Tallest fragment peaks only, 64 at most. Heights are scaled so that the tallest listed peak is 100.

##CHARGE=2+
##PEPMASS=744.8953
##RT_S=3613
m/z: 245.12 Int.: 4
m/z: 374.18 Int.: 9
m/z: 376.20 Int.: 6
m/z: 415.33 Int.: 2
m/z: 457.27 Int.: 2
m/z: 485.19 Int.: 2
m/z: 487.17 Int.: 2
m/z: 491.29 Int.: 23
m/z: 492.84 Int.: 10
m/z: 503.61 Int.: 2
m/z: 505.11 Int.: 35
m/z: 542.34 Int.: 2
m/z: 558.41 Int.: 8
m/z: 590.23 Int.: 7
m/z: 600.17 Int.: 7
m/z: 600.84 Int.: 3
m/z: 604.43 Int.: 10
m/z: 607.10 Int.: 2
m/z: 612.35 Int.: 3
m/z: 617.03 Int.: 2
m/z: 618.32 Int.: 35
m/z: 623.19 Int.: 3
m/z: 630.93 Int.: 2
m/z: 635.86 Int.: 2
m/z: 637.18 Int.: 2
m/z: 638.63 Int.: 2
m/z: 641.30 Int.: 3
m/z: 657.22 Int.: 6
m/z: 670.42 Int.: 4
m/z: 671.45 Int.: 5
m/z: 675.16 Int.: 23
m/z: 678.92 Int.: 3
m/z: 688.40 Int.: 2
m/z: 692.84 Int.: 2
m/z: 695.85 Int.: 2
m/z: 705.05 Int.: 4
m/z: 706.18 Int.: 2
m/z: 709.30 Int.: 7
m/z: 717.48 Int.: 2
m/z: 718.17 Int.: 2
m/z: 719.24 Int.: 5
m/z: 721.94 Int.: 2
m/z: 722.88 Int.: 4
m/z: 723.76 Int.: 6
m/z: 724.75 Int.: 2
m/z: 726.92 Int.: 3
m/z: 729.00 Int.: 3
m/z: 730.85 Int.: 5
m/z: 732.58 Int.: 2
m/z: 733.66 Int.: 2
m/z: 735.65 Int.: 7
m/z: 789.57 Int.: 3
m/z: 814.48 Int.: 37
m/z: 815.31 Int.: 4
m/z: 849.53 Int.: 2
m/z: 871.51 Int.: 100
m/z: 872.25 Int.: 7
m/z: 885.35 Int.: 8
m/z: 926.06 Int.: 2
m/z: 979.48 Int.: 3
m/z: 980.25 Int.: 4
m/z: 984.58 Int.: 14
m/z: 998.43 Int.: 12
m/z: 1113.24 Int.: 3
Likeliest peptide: DEEMIGPIIDK(tmt), 50%; else DEEMIGPILDK(tmt), 50%
The sequence fits with Ile and with Leu.
Ion assignments for the first candidate: 245.12 b2, 374.18 b3, 376.20 y1, 487.17 b4-18, 491.29 y2, 492.84 y7^2, 505.11 b4, 558.41 y8^2, 590.23 a5, 600.17 b5-18, 604.43 y3, 618.32 b5, 657.22 b6-18, 675.16 b6, 717.48 y4, 814.48 y5, 815.31 y5 isotope, 871.51 y6, 885.35 b8, 984.58 y7, 998.43 b9

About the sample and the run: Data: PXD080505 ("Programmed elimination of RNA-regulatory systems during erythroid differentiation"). Species listed for the study: Homo sapiens and Mus musculus. Experimental condition: material: sorted blood reticulocytes; method: TMT multiplexed, SPS-MS3 with FAIMS; fraction: BPRP fraction 06. Cleaved with trypsin. Fragmented using CID. Fragment m/z values are accurate only to about 0.5.